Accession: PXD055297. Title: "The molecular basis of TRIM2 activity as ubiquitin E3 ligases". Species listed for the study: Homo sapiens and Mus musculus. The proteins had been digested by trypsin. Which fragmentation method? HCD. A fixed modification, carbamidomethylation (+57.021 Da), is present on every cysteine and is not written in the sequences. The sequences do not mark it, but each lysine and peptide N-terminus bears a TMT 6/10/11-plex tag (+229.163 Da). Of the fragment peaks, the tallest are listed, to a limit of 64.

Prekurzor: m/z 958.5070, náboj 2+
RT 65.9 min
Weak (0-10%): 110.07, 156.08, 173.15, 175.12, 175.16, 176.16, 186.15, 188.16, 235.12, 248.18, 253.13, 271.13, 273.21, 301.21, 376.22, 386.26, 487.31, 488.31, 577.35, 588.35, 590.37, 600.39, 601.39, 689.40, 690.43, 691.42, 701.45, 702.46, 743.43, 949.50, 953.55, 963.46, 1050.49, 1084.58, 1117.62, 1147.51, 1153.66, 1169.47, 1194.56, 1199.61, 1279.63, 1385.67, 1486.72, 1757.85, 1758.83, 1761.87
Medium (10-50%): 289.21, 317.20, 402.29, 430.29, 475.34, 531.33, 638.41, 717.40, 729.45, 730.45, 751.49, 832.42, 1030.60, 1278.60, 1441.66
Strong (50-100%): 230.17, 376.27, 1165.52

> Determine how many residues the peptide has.
The peptide is 13 residues long.

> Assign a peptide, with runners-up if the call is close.
SITGEDMSDIYVK
Estimated confidence: 99%

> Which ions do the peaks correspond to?
tag ion (230.17), a1 (289.21), b1 (317.20), int(IYV) (376.22), y1 (376.27), a2 (402.29), b2 (430.29), y2 (475.34), b3 (531.33), b4 (588.35), y3 (638.41), a5 (689.40), b5 (717.40), y4 (751.49), b6 (832.42), p-H2O²⁺ (949.50), y6 (953.55), b7 (963.46), b8 (1050.49), y7 (1084.58), b9-H2O (1147.51), b9 (1165.52), y8 (1199.61), b10 (1278.60), y10 (1385.67), b11 (1441.66), y11 (1486.72)

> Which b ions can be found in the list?
b1, b2, b3, b4, b5, b6, b7, b8, b9, b10 and b11.